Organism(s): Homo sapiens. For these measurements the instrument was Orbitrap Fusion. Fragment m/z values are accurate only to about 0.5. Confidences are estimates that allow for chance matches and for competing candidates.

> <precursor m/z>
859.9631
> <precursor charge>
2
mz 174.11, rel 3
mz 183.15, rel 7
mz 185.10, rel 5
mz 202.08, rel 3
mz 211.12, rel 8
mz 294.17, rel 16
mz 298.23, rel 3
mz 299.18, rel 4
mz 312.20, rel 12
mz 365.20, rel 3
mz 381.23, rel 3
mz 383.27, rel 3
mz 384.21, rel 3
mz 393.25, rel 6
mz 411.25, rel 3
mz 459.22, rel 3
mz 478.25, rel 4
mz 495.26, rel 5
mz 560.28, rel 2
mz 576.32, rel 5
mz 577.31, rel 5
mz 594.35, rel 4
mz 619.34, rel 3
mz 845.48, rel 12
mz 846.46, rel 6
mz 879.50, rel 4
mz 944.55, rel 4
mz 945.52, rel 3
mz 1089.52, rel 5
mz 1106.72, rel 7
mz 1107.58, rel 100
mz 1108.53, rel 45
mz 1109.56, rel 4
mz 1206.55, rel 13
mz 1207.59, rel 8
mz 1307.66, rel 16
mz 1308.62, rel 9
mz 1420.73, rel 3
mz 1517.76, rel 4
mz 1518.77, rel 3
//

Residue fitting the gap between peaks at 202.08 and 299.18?
The step is 97.10; proline (P) has residue mass 97.05 and matches it.

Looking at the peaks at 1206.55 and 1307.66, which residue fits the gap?
A difference of 101.11 is observed; it matches threonine (T), residue mass 101.05.

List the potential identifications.
NSPLTVPMFLSLFSR[Label:13C(6)15N(4)] (confidence 99%)

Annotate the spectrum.
619.34: y(5)
879.50: y(7)
1107.58: y(9)
1206.55: y(10)
1307.66: y(11)
1420.73: y(12)
202.08: b(2)
299.18: b(3)
1089.52: y(9)-H2O
495.26: b(5)-H2O
594.35: b(6)-H2O
174.11: a(2)
1108.53: y(9) iso1
1207.59: y(10) iso1
1308.62: y(11) iso1

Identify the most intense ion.
Ion y(9) is the peak at m/z 1107.58: the last 9 residues (PMFLSLFSR), charge 1+.

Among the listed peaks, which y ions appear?
y5, y7, y9, y10, y11 and y12.

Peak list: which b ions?
b2 and b3.